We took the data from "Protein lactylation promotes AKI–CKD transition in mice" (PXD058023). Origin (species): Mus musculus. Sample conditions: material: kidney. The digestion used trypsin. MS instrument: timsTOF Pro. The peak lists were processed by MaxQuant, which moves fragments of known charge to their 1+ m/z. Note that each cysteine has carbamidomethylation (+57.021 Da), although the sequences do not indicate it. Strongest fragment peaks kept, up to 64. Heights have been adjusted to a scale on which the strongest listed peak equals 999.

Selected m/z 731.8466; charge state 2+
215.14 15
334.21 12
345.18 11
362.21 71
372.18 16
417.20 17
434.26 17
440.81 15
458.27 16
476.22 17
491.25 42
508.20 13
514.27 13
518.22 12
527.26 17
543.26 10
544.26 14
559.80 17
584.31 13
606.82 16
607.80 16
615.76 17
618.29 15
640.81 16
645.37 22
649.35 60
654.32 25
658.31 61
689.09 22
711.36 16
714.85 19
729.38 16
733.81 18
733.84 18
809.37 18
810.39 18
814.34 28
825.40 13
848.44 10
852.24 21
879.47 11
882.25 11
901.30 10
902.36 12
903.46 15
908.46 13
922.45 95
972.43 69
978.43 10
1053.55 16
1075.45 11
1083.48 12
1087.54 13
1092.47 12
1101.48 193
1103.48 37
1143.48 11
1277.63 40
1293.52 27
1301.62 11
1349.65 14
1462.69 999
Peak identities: 649.35 = y5, 809.37 = y6 +C, 972.43 = y7 +Y, 1101.48 = y8 +E, 658.31 = y9^2+ +K(hib), 362.21 = b2 +FK(hib), 491.25 = b3 +E, 654.32 = b4 +Y, 814.34 = b5 +C, 1083.48 = y8-H2O, 345.18 = b2-NH3, 334.21 = a2, 1462.69 = prec
Best candidate: FK(hib)EYCPMVFR (fairly high, 90%)
Modifications: hydroxyisobutyrylation on K2
Precursor error: +0.1 ppm
Cleavages seen: 5 of 9
Precursor neutral mass: 1461.679 Da